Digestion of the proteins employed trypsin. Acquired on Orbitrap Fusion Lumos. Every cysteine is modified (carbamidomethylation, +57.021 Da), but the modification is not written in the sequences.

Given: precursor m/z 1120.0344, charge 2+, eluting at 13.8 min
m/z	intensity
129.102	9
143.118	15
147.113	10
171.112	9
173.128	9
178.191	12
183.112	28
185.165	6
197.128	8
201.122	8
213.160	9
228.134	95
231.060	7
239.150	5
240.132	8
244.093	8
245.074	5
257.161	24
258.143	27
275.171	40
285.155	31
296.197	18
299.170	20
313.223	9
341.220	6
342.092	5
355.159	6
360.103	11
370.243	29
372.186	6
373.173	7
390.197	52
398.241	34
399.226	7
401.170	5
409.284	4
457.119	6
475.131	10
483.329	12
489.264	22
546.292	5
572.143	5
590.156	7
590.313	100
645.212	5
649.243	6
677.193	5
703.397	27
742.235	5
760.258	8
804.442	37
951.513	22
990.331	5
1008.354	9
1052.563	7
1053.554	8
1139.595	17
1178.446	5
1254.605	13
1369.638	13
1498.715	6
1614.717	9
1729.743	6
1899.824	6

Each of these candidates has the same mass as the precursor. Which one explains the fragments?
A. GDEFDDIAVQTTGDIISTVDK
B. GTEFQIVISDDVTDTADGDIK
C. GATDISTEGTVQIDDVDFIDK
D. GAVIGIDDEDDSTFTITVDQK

Option D. Matching b and y ions: 1 for A, 1 for B, 1 for C and 15 for D.

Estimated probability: 99%
Fragment assignments:
y1-H2O: 129.102
AV-CO internal: 143.118
y1: 147.113
AV internal: 171.112
TV-CO internal: 173.128
TV-H2O internal: 183.112
VI-CO internal: 185.165
TV internal: 201.122
VI internal: 213.160
b3: 228.134
DD internal: 231.060
DQ internal: 244.093
DE internal: 245.074
y2-H2O: 257.161
y2-NH3: 258.143
y2: 275.171
a4: 313.223
b4: 341.220
DDE-H2O internal: 342.092
DDE internal: 360.103
a5: 370.243
y3-H2O: 372.186
y3-NH3: 373.173
y3: 390.197
b5: 398.241
IGID internal: 399.226
DDED internal: 475.131
y4: 489.264
y5: 590.313
y6: 703.397
y7: 804.442
y8: 951.513
y9: 1052.563
y10: 1139.595
y11: 1254.605
y12: 1369.638